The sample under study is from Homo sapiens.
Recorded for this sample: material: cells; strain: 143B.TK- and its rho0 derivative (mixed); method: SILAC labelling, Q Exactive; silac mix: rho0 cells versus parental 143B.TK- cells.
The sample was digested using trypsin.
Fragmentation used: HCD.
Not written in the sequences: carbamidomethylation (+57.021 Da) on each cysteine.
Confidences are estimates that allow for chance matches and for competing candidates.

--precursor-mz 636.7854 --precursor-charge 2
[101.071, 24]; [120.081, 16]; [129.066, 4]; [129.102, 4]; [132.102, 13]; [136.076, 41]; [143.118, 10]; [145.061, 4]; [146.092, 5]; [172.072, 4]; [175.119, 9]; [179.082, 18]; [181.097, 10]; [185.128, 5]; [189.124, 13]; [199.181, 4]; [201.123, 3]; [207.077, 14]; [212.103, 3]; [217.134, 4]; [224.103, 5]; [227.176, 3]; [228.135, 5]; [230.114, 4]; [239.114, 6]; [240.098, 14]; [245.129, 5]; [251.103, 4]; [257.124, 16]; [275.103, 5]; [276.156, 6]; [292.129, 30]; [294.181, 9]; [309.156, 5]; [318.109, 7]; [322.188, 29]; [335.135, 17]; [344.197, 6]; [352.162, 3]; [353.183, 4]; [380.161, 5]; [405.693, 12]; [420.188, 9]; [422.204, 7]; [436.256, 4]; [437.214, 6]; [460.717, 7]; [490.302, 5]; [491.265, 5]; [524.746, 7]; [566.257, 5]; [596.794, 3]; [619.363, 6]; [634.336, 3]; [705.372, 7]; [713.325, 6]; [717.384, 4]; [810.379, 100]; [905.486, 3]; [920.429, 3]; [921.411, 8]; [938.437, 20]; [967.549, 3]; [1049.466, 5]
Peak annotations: 810.379 -> y6, 136.076 -> imm. Y, 322.188 -> y2, 101.071 -> imm. Q, 938.437 -> y7, 179.082 -> a1, 335.135 -> b2, 257.124 -> internal QQ, 120.081 -> imm. F, 207.077 -> b1, 405.693 -> y6^2, 420.188 -> y3-17, 175.119 -> y1, 921.411 -> y7-17, 318.109 -> b2-17, 524.746 -> y8-18^2, 460.717 -> y7-18^2, 437.214 -> y3, 713.325 -> y5, 245.129 -> internal PF, 1049.466 -> y8-17, 566.257 -> y4, 217.134 -> internal PF-28, 920.429 -> y7-18
Proposed peptide: [Carbamyl]-YQQPFEDFR - 0.99
Chemical formula: C58H77N15O18 | Share of listed intensity explained: 61% | From protein: 1-phosphatidylinositol 4,5-bisphosphate phosphodiesterase gamma-1 (PLCG1, P19174) | Location: 1253-1261 | Taxon: Homo sapiens | Neutral mass: 1271.556 Da | Order not shown by the fragments: none